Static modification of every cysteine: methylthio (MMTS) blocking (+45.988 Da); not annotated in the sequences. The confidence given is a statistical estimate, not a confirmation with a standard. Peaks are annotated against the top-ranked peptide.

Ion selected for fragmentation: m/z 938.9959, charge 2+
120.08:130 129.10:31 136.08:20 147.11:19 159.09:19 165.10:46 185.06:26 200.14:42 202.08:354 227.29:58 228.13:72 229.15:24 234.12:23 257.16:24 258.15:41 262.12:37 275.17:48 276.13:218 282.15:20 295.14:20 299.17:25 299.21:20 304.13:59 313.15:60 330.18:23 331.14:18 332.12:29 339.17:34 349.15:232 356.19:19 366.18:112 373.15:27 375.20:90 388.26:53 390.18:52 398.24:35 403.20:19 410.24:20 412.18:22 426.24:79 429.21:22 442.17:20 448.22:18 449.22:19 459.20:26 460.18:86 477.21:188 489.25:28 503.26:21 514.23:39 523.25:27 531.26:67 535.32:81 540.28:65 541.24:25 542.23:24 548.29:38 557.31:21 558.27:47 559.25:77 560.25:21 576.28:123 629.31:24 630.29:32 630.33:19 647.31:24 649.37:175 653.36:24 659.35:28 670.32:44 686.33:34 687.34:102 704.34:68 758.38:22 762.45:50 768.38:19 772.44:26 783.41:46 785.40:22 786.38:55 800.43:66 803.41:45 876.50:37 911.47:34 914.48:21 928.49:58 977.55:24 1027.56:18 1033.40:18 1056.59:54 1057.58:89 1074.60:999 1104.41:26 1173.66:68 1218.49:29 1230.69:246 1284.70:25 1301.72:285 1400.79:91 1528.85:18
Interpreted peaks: 147.11 y1+ +K | 275.17 y2+ +Q | 388.26 y3+ +L | 535.32 y4+ +F | 649.37 y5+ +N | 762.45 y6+ +I | 876.50 y7+ +N | 977.55 y8+ +T | 1074.60 y9+ +P | 1173.66 y10+ +V | 1230.69 y11+ +G | 1301.72 y12+ +A | 1400.79 y13+ +V | 1528.85 y14+ +Q | 202.08 b2+ +SN | 349.15 b3+ +F | 477.21 b4+ +Q | 576.28 b5+ +V | 647.31 b6+ +A | 704.34 b7+ +G | 803.41 b8+ +V | 129.10 y1-H2O+ | 257.16 y2-H2O+ | 258.15 y2-NH3+ | 1056.59 y9-H2O+ | 1057.58 y9-NH3+ | 1284.70 y12-NH3+ | 185.06 b2-NH3+ | 331.14 b3-H2O+ | 332.12 b3-NH3+ | 459.20 b4-H2O+ | 460.18 b4-NH3+ | 558.27 b5-H2O+ | 559.25 b5-NH3+ | 629.31 b6-H2O+ | 630.29 b6-NH3+ | 686.33 b7-H2O+ | 785.40 b8-H2O+ | 786.38 b8-NH3+ | 449.22 a4+ | 200.14 int QV-CO | 228.13 int QV | 234.12 int NF-CO | 262.12 int NF | 276.13 int FQ | 295.14 int PTN-H2O | 299.17 int QVA | 313.15 int PTN | 356.19 int QVAG | 375.20 int FQV | 390.18 int NFQ | 426.24 int PTNI | 489.25 int NFQV | 503.26 int NFLQ | 540.28 int PTNIN | 687.34 int PTNINF | 120.08 imm F
Proposed peptide: SNFQVAGVPTNINFLQK
Match probability: 99%
Mass error: -3.8 ppm; Explained intensity: 79%; Bonds covered: 15 of 16; Observed mass: 1875.977 Da; Order taken from the database: S1-N2

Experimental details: This one is from Arabidopsis thaliana. The sample: strain: Col-0; material: seedlings, 7-day-old; extract: streptavidin pull-down of biotinylated proteins, on-bead trypsin digest. Protease used: trypsin. Mass spectrometer: Orbitrap Exploris 480. Fragmentation method: HCD.